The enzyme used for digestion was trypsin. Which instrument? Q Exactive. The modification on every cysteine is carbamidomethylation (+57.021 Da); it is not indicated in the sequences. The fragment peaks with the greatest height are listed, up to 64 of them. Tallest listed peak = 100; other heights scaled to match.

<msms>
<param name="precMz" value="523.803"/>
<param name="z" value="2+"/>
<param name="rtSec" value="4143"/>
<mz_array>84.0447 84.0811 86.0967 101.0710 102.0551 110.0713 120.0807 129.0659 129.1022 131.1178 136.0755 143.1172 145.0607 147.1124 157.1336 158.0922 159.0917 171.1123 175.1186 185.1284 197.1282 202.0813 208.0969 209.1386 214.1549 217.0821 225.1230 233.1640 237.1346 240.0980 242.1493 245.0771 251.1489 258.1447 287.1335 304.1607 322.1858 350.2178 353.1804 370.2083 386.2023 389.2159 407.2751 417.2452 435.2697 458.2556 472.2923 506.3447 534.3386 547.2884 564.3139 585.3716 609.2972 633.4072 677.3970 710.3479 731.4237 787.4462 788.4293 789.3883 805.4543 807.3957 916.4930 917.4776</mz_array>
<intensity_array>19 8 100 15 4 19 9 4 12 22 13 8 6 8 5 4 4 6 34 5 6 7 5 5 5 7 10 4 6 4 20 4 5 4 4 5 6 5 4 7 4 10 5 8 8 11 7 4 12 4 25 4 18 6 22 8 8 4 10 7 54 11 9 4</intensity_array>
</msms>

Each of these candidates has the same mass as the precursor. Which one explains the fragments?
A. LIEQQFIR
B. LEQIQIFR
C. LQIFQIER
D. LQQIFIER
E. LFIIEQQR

Option D: LQQIFIER. Count the b and y ions that match: 2 for A, 3 for B, 5 for C, 8 for D and 1 for E.

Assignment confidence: near certain, 99%
Annotation: 84.0447 imm(E-H2O), 86.0967 imm(L/I), 101.0710 imm(Q), 102.0551 imm(E), 120.0807 imm(F), 158.0922 y(1)-NH3, 175.1186 y(1), 214.1549 a(2), 225.1230 b(2)-NH3, 242.1493 b(2), 287.1335 y(2)-NH3, 304.1607 y(2), 353.1804 b(3)-NH3, 370.2083 b(3), 389.2159 internal QIF, 417.2452 y(3), 458.2556 y(7)-H2O++, 547.2884 y(4)-NH3, 564.3139 y(4), 677.3970 y(5), 787.4462 y(6)-H2O, 788.4293 y(6)-NH3, 805.4543 y(6), 916.4930 y(7)-NH3